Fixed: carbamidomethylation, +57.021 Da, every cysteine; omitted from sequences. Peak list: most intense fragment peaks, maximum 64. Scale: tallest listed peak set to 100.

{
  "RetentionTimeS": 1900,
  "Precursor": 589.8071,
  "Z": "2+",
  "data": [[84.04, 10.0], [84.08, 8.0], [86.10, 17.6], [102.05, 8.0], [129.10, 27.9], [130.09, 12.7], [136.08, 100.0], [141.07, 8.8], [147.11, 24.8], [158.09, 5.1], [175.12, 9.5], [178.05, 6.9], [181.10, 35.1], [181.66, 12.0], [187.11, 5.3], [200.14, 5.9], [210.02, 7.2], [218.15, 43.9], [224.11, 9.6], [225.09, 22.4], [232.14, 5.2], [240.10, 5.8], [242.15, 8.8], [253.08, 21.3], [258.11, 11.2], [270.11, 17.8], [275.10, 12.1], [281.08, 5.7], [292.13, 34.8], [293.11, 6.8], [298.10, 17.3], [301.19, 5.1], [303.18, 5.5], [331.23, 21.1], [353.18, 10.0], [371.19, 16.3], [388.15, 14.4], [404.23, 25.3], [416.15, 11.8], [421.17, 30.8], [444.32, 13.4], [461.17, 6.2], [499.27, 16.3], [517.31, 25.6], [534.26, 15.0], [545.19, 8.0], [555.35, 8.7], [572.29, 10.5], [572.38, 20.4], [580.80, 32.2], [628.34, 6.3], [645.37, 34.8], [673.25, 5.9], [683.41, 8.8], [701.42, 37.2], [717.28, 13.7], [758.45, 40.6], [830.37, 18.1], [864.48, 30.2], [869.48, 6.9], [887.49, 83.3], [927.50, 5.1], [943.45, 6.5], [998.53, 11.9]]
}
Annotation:
175.12 → y1
232.14 → y2
303.18 → y3
404.23 → y4
517.31 → y5
645.37 → y6
758.45 → y7
887.49 → y8
292.13 → b2
421.17 → b3
534.26 → b4
158.09 → y1-NH3
628.34 → y6-NH3
869.48 → y8-H2O
998.53 → y9-NH3
499.27 → y9-H2O++
275.10 → b2-NH3
580.80 → parent-H2O++
240.10 → QE-H2O internal
242.15 → LQ internal
258.11 → QE internal
353.18 → QEL-H2O internal
371.19 → QEL internal
84.04 → immonium E-H2O
86.10 → immonium L/I
102.05 → immonium E
136.08 → immonium Y
Leading candidate: YQELQITAGR - 90%
Modified residues: none
Elemental formula: C51H83N15O17
Precursor error: -8.0 ppm
Intensity explained: 52%
Cleavages seen: 8 of 9
Precursor neutral mass: 1177.600 Da

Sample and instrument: The sample analysed here came from Mus musculus. Conditions of this sample: material: keratinocytes; genotype: Cre-inducible TurboID-MAP3K1 transgenic. Digest: trypsin. Instrument: Orbitrap Eclipse; fragmentation: HCD.